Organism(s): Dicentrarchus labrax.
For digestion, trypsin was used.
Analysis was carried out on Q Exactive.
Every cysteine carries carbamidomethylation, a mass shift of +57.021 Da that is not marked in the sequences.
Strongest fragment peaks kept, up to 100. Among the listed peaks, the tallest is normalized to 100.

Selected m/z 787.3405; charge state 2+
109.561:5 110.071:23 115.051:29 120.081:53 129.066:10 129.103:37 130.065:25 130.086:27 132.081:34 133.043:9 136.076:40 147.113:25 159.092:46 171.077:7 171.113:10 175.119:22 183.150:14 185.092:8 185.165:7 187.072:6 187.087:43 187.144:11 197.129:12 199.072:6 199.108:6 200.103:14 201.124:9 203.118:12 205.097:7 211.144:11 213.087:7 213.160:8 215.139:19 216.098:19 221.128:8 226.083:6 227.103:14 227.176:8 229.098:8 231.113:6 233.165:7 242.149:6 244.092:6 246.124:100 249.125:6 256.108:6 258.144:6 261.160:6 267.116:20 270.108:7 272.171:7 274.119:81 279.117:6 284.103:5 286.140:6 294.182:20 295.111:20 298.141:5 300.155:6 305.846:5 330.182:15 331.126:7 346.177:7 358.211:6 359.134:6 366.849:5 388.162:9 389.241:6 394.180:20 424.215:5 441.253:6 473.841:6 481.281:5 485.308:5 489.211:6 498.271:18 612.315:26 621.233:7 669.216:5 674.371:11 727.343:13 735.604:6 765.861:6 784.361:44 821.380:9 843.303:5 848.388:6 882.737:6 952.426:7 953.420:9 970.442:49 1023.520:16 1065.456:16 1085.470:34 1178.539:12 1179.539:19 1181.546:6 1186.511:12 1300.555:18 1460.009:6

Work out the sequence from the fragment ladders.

The precursor is at m/z 787.3405, its charge is 2+, and its neutral mass is 1572.666 Da.

y fragments, read from the C-terminus, starting with one water and one proton (19.018):
y1 147.113: +128.095 = K
y2 294.182: +147.069 = F
y3 441.253: +147.071 = F
y4 498.271: +57.018 = G
y5 612.315: +114.044 = N
y6 727.343: +115.028 = D
y7 784.361: +57.018 = G
y8 970.442: +186.081 = W
y9 1085.470: +115.028 = D
y10 1186.511: +101.041 = T
y11 1300.555: +114.044 = N
From the last y ion to the intact peptide (MH+): 273.12 = maybe C(+57.02) + L/I, or S + W; order not shown

The b ions, taken from the N-terminus, build up from a proton (1.007):
b2 274.119: +273.112 = maybe C(+57.02) + L/I, or S + W; order not shown
b3 388.162: +114.043 = N
b4 489.211: +101.049 = T

Partial sequence: (273.112 Da)NTDWGDNGFFK.

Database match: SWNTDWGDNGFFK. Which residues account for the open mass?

- SW: calculated 273.111, observed 273.112
Its calculated mass is 1572.663 Da, and the precursor gives 1572.666.

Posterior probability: 0.99
Peak identities:
* 120.081 = immonium F
* 129.103 = y(1)-H2O
* 130.086 = y(1)-NH3
* 147.113 = y(1)
* 159.092 = immonium W
* 205.097 = int. GF
* 216.098 = int. NT
* 246.124 = a(2)
* 256.108 = b(2)-H2O
* 274.119 = b(2)
* 294.182 = y(2)
* 331.126 = int. NTD
* 359.134 = int. DWG
* 388.162 = b(3)
* 441.253 = y(3)
* 489.211 = b(4)
* 498.271 = y(4)
* 612.315 = y(5)
* 727.343 = y(6)
* 784.361 = y(7)
* 952.426 = y(8)-H2O
* 953.420 = y(8)-NH3
* 970.442 = y(8)
* 1085.470 = y(9)
* 1186.511 = y(10)
* 1300.555 = y(11)